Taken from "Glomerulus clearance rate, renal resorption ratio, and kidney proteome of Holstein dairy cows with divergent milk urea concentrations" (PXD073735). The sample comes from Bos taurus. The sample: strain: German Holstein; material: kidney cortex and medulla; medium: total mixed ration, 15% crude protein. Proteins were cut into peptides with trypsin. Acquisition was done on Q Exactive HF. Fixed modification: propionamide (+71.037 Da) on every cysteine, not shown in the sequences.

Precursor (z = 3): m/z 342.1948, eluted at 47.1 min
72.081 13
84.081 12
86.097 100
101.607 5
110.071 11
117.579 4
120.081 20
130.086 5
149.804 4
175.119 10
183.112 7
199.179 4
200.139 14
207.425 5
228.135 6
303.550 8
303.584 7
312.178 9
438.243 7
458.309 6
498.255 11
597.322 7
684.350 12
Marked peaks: 175.119 (y1) | 312.178 (y2) | 498.255 (y3) | 597.322 (y4) | 684.350 (y5) | 228.135 (b2) | 200.139 (a2) | 72.081 (imm. V) | 86.097 (imm. L/I) | 110.071 (imm. H)
Plausible peptides:
* LNLSVWHR (0.99)
Molecular formula: C47H73N15O11
Calculated mass: 1023.5614 Da
Intensity explained: 67%
Cleavages seen: 6 of 7
Protein: Synaptotagmin-like protein 2 (SYTL2, A6QP06)
Location: 723-730
Organism: Bos taurus